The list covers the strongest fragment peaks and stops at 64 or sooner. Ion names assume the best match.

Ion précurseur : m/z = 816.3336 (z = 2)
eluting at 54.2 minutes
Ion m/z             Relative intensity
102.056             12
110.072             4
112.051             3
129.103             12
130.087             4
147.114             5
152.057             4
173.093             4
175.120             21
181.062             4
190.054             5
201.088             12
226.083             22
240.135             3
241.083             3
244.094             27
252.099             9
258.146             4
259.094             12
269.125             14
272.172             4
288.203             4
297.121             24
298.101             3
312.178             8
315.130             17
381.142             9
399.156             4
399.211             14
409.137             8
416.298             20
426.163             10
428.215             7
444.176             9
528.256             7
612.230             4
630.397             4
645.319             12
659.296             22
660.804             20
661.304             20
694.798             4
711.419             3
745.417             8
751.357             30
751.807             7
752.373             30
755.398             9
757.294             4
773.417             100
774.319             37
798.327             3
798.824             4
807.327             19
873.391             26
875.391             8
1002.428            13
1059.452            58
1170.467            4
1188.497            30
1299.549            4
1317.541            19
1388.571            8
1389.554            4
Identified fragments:
| m/z | ion |
|---|---|
| 175.120 | y1 |
| 312.178 | y2 |
| 399.211 | y3 |
| 528.256 | y4 |
| 659.296 | y5 |
| 774.319 | y6 |
| 873.391 | y7 |
| 1002.428 | y8 |
| 1059.452 | y9 |
| 1188.497 | y10 |
| 1317.541 | y11 |
| 1388.571 | y12 |
| 694.798 | y12^2 |
| 751.807 | y13^2 |
| 244.094 | b2 |
| 315.130 | b3 |
| 444.176 | b4 |
| 757.294 | y6-17 |
| 1299.549 | y11-18 |
| 226.083 | b2-18 |
| 297.121 | b3-18 |
| 298.101 | b3-17 |
| 426.163 | b4-18 |
| 612.230 | b6-18 |
| 102.056 | a1 |
| 807.327 | parent-18^2 |
| 173.093 | internal-AE-28 |
| 201.088 | internal-AE |
| 241.083 | internal-EQ(+0.98)-18 |
| 259.094 | internal-EQ(+0.98) |
| 110.072 | immonium H |
Peptide call: ENAEQ(+0.98)GEVDMESHR (prob. 99%)
Modifications: deamidation on Q5
Elemental formula: C63H98N20O29S
Theoretical neutral mass: 1630.6529 Da
Precursor error: -0.2 ppm
Intensity explained: 55%
Organism: Homo sapiens
Order not fixed by the main ion series: none

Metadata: The biological source of the sample is Homo sapiens. The method of fragmentation was HCD.